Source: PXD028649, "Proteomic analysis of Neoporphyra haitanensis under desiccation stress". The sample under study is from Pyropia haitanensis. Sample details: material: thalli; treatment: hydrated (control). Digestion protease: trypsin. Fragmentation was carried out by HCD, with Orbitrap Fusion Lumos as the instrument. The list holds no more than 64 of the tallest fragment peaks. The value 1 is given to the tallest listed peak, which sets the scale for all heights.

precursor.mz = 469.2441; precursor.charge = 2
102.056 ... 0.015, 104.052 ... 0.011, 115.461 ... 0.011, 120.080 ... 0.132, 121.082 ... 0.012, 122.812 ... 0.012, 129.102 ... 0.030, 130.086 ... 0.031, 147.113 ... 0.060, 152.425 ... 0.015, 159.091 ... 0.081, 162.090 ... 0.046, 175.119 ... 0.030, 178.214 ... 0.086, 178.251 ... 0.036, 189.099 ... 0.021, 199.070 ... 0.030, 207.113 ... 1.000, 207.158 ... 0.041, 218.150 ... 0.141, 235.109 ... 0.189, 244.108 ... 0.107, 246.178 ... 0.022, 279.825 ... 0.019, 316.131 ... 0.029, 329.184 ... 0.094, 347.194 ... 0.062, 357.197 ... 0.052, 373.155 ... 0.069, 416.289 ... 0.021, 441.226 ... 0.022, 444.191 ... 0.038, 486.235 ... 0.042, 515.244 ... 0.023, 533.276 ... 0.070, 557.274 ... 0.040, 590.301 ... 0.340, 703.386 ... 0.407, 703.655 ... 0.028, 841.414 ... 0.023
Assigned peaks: 207.11 a2, 703.39 y6, 590.30 y5, 235.11 b2, 218.15 y2, 120.08 F immonium, 244.11 internal-GW, 329.18 y3-H2O, 159.09 W immonium, 533.28 y4, 373.16 internal-GWE, 347.19 y3, 147.11 y1, 486.24 internal-LGWE, 444.19 internal-GWEA, 130.09 y1-NH3, 129.10 y1-H2O, 316.13 internal-WE, 102.06 E immonium
Peptide: SFLGWEAK
How sure: very strong, 99%
Modified residues: none
Chemical formula: C45H64N10O12
Precursor error: +3.3 ppm
Share of listed intensity explained: 83%
Backbone bonds with an ion: 6 of 7
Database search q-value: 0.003
Residues whose order the peaks leave open: S1-F2